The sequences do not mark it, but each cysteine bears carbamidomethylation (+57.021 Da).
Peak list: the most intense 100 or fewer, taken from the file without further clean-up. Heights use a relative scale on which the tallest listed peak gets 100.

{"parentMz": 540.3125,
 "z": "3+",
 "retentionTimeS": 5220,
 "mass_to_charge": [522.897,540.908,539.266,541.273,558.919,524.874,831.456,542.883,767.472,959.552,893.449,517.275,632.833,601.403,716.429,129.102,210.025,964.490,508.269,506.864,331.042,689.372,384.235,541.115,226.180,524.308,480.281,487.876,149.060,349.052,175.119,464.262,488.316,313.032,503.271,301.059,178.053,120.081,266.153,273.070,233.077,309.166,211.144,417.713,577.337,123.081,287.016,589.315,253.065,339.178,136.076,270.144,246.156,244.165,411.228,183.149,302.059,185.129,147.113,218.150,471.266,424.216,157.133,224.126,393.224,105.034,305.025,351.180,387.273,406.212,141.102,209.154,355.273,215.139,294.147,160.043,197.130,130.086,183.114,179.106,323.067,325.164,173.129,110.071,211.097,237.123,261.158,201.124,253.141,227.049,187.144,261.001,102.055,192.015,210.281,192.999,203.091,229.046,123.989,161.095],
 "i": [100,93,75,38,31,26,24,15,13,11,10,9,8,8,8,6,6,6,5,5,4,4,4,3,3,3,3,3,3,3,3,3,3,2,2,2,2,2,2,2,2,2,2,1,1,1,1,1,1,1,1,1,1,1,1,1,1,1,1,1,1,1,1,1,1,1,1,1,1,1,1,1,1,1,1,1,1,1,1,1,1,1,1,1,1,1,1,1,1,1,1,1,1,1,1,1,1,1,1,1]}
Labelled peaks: 175.119 (y1 +R), 387.273 (y3 +VL), 488.316 (y4 +T), 601.403 (y5 +L), 716.429 (y6 +D), 831.456 (y7 +D), 959.552 (y8 +K), 480.281 (y8^2+), 589.315 (y10^2+ +SM), 632.833 (y11^2+ +S), 689.372 (y12^2+ +L), 355.273 (b3 +LKL)
First choice: LKLSSMKDDLTVLR (0.99)
Calculated monoisotopic mass: 1617.9124 Da | Error: +2.0 ppm | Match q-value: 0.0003 | Source protein: Betaine lipid synthase (BTA1, Q6DN05) | Precursor neutral mass: 1617.916 Da | Stretches of unproven order: L1-K2, S5-M6, V12-L13

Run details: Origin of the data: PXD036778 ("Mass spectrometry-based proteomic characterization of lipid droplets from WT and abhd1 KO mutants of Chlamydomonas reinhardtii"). The sample was sourced from Chlamydomonas reinhardtii. Lipid droplets isolated by sucrose gradient flotation from French-press lysed N-starved cells, detergent and salt washed, trypsin digested, nanoLC-MS/MS on Q Exactive HF, label-free. Sample details: material: isolated lipid droplets; treatment: nitrogen starvation; genotype: wild type. Proteins were subjected to digestion with trypsin. Instrument used: Q Exactive HF.